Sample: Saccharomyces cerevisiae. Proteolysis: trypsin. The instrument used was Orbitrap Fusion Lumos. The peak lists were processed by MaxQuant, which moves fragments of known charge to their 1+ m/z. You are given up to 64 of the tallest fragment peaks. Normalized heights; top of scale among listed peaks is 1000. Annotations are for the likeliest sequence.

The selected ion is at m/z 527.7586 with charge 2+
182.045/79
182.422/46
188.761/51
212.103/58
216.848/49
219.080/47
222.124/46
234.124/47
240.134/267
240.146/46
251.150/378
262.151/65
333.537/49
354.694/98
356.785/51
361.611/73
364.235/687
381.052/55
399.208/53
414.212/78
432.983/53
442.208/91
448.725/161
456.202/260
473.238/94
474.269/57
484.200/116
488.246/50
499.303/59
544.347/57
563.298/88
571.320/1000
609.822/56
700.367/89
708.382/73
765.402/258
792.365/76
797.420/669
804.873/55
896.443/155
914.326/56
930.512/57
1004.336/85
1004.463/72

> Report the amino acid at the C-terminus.
R (arginine).

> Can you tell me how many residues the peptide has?
Number of residues: 10.

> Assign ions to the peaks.
y4+: 474.269
y5+: 571.320
y6+: 708.382
y6++: 354.694
y7+: 765.402
y8+: 896.443
y8++: 448.725
b5+: 484.200
a5+: 456.202

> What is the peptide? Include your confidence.
  SAMGHPAVER [99%]

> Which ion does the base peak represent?
The ion y5+ gives the peak at m/z 571.320; it corresponds to the last 5 residues (PAVER), charge 1+.

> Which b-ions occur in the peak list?
b5.

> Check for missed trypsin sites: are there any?
Zero.

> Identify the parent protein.
Serine/threonine-protein kinase AKL1 (AKL1, P38080), residues 12 to 21.